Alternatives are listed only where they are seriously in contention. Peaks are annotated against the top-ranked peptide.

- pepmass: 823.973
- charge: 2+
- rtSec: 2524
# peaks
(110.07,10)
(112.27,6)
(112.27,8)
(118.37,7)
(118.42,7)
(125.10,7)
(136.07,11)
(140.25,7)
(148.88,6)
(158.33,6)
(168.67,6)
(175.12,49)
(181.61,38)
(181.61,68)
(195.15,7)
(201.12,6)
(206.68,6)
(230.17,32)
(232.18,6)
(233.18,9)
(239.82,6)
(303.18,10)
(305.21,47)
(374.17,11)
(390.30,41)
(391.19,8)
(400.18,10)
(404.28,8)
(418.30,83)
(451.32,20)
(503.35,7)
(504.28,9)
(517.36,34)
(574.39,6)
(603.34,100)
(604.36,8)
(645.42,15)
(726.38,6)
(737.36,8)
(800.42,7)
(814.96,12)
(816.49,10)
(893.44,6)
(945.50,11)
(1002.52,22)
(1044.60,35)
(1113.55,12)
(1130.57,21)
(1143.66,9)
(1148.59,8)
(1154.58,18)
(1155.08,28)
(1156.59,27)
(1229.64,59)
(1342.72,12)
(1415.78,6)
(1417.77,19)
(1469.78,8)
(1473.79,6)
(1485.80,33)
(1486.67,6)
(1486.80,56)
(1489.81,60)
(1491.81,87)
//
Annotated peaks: 175.12 y1 | 391.19 y3 | 504.28 y4 | 603.34 y5 | 945.50 y9 | 1002.52 y10 | 1130.57 y11 | 1229.64 y12 | 418.30 b1 | 517.36 b2 | 645.42 b3 | 816.49 b6 | 1044.60 b8 | 1143.66 b9 | 374.17 y3-NH3 | 1113.55 y11-NH3 | 390.30 a1 | 814.96 prec-H2O 2+ | 201.12 LS internal | 305.21 intact tag
Proposed peptide: [TMTpro]-LVQGGGLDVLSER (99%)
Elemental formula: C65[13C]7H124N18[15N]2O23; Calculated mass: 1645.9324 Da; Intensity explained: 45%; Protein: Nuclear receptor coactivator 1 (NCOA1, Q15788); Position in protein: 960-972; Organism: Homo sapiens; Residues whose order the peaks leave open: L7-D8, S11-E12

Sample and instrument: The analysed material came from Homo sapiens. Sample conditions: material: Merkel cell carcinoma cells. Peptides were produced with trypsin as the protease. Instrument: Orbitrap Eclipse, HCD.